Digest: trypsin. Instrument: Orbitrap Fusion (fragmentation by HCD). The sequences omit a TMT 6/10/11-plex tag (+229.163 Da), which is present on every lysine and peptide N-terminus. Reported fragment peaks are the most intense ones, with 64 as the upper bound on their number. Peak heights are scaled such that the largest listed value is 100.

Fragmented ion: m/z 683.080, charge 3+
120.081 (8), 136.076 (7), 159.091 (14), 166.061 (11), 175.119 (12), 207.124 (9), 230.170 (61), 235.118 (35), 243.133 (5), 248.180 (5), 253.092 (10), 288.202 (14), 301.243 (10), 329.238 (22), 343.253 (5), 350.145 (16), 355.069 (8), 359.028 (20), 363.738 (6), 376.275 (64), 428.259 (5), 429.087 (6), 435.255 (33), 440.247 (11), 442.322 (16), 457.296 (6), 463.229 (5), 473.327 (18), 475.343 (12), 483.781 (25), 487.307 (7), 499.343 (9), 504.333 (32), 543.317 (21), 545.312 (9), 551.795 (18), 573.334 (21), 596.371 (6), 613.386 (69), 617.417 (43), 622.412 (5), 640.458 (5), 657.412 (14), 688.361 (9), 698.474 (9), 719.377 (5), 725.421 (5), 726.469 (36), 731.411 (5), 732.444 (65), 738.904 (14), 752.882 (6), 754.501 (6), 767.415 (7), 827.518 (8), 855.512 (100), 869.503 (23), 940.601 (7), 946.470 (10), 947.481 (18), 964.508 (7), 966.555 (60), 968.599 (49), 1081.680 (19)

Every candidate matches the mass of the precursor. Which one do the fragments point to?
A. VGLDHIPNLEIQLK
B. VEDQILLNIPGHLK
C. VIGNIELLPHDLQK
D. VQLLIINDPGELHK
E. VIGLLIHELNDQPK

Choice C, VIGNIELLPHDLQK.

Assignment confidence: 99%
What each peak is: 207.124 (internal PH-CO) | 230.170 (whole tag) | 235.118 (internal PH) | 243.133 (internal IE) | 253.092 (internal HD) | 301.243 (a1) | 329.238 (b1) | 350.145 (internal PHD) | 376.275 (y1) | 435.255 (y5²⁺) | 442.322 (b2) | 463.229 (internal LPHD) | 483.781 (y6²⁺) | 487.307 (y2-NH3) | 499.343 (b3) | 504.333 (y2) | 613.386 (b4) | 617.417 (y3) | 698.474 (a5) | 726.469 (b5) | 732.444 (y4) | 827.518 (a6) | 855.512 (b6) | 869.503 (y5) | 940.601 (a7) | 966.555 (y6) | 968.599 (b7) | 1081.680 (b8)